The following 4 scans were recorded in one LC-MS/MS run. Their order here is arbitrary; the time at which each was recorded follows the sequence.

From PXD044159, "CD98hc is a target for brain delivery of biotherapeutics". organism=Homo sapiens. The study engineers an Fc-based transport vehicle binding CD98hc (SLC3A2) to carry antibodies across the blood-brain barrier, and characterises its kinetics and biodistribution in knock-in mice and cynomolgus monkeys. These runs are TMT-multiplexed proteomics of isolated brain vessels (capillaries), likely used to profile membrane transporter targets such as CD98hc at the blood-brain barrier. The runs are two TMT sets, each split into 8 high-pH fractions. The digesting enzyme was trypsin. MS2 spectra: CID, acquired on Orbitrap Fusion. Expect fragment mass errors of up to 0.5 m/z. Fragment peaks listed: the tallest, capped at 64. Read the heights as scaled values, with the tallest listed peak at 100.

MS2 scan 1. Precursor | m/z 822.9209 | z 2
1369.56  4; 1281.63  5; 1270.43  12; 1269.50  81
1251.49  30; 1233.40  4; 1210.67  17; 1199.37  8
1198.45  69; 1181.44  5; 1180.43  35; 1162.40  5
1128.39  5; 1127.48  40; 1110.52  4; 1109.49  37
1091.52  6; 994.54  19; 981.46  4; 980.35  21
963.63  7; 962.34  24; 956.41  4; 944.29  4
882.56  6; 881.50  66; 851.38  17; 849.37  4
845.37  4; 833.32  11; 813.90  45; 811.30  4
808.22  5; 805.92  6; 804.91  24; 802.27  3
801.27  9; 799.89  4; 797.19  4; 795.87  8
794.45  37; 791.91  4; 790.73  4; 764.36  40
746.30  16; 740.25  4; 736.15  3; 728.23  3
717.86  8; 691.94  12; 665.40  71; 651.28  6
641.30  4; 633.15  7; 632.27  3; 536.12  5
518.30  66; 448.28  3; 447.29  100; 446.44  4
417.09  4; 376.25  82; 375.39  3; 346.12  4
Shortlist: {"DFTATDLSEFAAK[+229.1629]": "very strong"}
Peak annotations: 346.12 -> b3-H2O; 376.25 -> y1; 417.09 -> b4-H2O; 447.29 -> y2; 448.28 -> y2 13C; 518.30 -> y3; 536.12 -> b5; 633.15 -> b6-H2O; 641.30 -> y10^2+; 651.28 -> b6; 665.40 -> y4; 691.94 -> y11^2+; 746.30 -> b7-H2O; 764.36 -> b7; 794.45 -> y5; 813.90 -> prec-H2O^2+; 833.32 -> b8-H2O; 851.38 -> b8; 881.50 -> y6; 882.56 -> y6 13C; 962.34 -> b9-H2O; 980.35 -> b9; 981.46 -> b9 13C; 994.54 -> y7; 1091.52 -> y8-H2O; 1109.49 -> y8; 1110.52 -> y8 13C; 1127.48 -> b10; 1128.39 -> b10 13C; 1180.43 -> b11-H2O; 1181.44 -> b11-H2O 13C; 1198.45 -> b11; 1199.37 -> b11 13C; 1210.67 -> y9; 1251.49 -> b12-H2O; 1269.50 -> b12; 1270.43 -> b12 13C; 1281.63 -> y10
Retention time: 133.3 min

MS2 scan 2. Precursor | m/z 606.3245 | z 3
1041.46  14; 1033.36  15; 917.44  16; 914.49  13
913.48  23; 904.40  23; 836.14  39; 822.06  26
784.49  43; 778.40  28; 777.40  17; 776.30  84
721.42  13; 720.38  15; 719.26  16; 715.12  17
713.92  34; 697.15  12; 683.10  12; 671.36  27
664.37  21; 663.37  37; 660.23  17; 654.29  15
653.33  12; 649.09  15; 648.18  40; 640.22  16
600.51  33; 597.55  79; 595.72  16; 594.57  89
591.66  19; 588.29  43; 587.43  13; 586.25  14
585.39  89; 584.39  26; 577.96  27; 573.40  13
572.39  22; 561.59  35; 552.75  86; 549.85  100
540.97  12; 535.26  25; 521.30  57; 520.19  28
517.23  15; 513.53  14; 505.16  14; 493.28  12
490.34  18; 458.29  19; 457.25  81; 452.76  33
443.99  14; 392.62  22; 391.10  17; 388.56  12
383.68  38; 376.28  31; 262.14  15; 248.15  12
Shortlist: {"[+229.1629]-LLQSLEQGAQEESR": "very strong"}
Peak annotations: 262.14 -> y2; 388.56 -> y7^2+; 391.10 -> y3; 452.76 -> y8^2+; 517.23 -> y9^2+; 520.19 -> y4; 521.30 -> b7^2+; 540.97 -> b8-H2O^2+; 549.85 -> b8^2+; 584.39 -> b3; 585.39 -> b9^2+; 600.51 -> prec-H2O^3+; 648.18 -> y5; 649.09 -> y5 13C; 653.33 -> b4-H2O; 671.36 -> b4; 713.92 -> b11^2+; 719.26 -> y6; 776.30 -> y7; 777.40 -> y7 13C; 778.40 -> b12^2+; 784.49 -> b5; 822.06 -> b13^2+; 904.40 -> y8; 913.48 -> b6; 914.49 -> b6 13C; 1033.36 -> y9
Retention time: 117.9 min

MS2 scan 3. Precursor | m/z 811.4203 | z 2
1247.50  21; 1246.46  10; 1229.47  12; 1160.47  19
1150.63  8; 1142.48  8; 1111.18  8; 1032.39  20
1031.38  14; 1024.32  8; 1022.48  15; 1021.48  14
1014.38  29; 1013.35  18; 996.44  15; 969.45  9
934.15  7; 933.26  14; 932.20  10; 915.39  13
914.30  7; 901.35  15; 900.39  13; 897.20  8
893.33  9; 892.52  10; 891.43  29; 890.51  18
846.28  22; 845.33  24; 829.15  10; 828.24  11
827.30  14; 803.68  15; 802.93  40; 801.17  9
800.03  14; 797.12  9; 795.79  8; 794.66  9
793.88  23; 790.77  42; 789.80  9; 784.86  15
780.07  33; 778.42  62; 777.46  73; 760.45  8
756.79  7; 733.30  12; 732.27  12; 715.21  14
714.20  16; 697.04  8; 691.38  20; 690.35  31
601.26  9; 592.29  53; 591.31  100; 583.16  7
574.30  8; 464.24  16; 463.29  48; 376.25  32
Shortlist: {"EVDEQMLSVQSK[+229.1629]": "very strong"}
Peak annotations: 376.25 -> y1; 463.29 -> y2; 464.24 -> y2 13C; 574.30 -> y3-NH3; 583.16 -> b5-H2O; 591.31 -> y3; 601.26 -> b5; 690.35 -> y4; 714.20 -> b6-H2O; 732.27 -> b6; 760.45 -> y5-NH3; 777.46 -> y5; 827.30 -> b7-H2O; 845.33 -> b7; 890.51 -> y6; 914.30 -> b8-H2O; 915.39 -> b8-NH3; 1013.35 -> b9-H2O; 1014.38 -> b9-NH3; 1021.48 -> y7; 1031.38 -> b9; 1142.48 -> b10-NH3; 1229.47 -> b11-NH3; 1246.46 -> b11
Retention time: 69.1 min

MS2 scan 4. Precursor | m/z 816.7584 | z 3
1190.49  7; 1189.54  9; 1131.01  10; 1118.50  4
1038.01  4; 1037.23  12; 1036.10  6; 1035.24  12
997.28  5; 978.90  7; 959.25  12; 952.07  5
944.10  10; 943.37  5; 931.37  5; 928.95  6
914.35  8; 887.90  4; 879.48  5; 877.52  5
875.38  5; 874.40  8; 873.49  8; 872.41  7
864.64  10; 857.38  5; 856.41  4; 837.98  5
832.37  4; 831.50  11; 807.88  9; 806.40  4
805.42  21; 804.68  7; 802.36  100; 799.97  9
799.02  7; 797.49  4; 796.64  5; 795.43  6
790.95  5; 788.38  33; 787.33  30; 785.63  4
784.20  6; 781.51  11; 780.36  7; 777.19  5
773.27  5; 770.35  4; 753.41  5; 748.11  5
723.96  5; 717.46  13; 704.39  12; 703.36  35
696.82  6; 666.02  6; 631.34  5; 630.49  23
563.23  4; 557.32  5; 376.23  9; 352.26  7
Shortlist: {"NEIVTETSPFAPAFLQPDDK[+229.1629]": "very strong"}
Peak annotations: 376.23 -> y1; 557.32 -> b5; 630.49 -> y9^2+; 666.02 -> y10^2+; 703.36 -> y4; 704.39 -> y4 13C; 770.35 -> b7-NH3; 787.33 -> b7; 788.38 -> y12^2+; 831.50 -> y5 or y13^2+; 856.41 -> b8-H2O; 857.38 -> b8-NH3; 864.64 -> b16-H2O^2+; 1037.23 -> b19^2+; 1118.50 -> b10; 1189.54 -> b11; 1190.49 -> b11 13C
Retention time: 157.9 min